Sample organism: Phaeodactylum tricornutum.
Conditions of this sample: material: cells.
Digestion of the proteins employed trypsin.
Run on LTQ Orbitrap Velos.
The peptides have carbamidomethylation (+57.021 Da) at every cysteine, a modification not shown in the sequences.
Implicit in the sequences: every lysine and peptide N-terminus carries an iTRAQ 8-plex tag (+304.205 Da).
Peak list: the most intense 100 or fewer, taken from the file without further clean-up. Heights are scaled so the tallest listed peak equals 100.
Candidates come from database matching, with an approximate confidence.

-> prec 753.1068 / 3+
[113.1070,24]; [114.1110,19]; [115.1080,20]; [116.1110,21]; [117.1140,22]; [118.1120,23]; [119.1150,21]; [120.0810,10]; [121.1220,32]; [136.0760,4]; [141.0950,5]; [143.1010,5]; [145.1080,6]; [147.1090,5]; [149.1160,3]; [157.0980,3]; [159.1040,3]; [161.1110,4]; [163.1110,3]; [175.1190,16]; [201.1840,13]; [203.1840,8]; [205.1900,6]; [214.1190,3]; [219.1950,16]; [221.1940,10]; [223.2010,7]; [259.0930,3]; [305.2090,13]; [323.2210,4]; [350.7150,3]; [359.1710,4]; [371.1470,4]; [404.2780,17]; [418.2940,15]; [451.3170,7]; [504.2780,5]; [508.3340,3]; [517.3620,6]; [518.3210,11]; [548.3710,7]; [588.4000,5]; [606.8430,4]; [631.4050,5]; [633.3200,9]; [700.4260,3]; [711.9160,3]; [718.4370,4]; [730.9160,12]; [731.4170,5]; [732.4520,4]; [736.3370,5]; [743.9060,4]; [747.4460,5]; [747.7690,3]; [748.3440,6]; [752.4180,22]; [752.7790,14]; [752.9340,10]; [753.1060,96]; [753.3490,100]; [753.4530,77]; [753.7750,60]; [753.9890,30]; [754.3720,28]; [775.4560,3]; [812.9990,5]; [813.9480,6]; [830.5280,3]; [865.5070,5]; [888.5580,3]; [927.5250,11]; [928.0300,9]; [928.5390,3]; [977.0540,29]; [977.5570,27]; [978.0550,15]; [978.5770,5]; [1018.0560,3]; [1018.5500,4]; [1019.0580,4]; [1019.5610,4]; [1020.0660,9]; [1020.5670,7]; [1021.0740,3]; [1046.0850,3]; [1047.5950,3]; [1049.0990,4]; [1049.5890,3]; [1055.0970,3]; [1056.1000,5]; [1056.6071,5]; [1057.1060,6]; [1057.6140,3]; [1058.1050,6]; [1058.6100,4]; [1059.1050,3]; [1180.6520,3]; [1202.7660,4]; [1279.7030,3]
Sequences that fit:
1. VNISFIVKDESLER (0.99)
Monoisotopic mass: 2256.2939 Da
Matched intensity: 36%
Bonds covered: 11 of 13
Peak annotations: y1 at 175.1190 | y4 at 504.2780 | y5 at 633.3200 | y6 at 748.3440 | y7 at 1180.6520 | y8 at 1279.7030 | y11++ at 813.9480 | y13++ at 927.5250 | b1 at 404.2780 | b2 at 518.3210 | b3 at 631.4050 | b4 at 718.4370 | b5 at 865.5070 | b6 at 978.5770 | b9++ at 812.9990 | b4-H2O at 700.4260 | p+++ at 753.1060 | tag ion at 305.2090 | reporter ion at 113.1070 | reporter ion at 114.1110 | reporter ion at 115.1080 | reporter ion at 116.1110 | reporter ion at 117.1140 | reporter ion at 118.1120 | reporter ion at 119.1150 | reporter ion at 121.1220 | y13++ isotope at 928.0300 | y13++ 2nd isotope at 928.5390